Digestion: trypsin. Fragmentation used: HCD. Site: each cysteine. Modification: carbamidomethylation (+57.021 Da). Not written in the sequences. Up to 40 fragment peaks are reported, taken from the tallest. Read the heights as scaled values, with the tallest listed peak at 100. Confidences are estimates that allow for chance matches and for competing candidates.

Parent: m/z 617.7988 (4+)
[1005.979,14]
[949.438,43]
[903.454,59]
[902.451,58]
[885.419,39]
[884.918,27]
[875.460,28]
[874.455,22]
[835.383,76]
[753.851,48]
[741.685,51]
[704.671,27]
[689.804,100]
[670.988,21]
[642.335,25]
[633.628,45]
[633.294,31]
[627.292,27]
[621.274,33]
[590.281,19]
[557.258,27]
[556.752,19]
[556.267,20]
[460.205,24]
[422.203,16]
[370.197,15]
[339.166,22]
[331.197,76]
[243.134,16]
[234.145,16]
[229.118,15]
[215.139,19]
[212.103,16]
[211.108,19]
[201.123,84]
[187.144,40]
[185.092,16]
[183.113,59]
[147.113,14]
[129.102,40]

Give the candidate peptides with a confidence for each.
EVQTIEVYKHEECSRPHNGR
Certainty: confident, 99%

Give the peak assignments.
187.144: internal TI-CO; 201.123: a2; 211.108: b2-H2O; 215.139: internal TI; 229.118: b2; 243.134: internal IE; 339.166: b3-H2O; 460.205: y11+++; 556.752: y9++; 557.258: y13+++; 590.281: y14+++; 621.274: y10++; 633.294: y15+++; 633.628: y15+++ isotope; 670.988: y16+++; 689.804: y11++; 704.671: y17+++; 753.851: y12++; 835.383: y13++; 884.918: y14++; 885.419: y14++ isotope; 949.438: y15++; 1005.979: y16++

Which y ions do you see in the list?
y9, y10, y11, y12, y13, y14, y15, y16 and y17.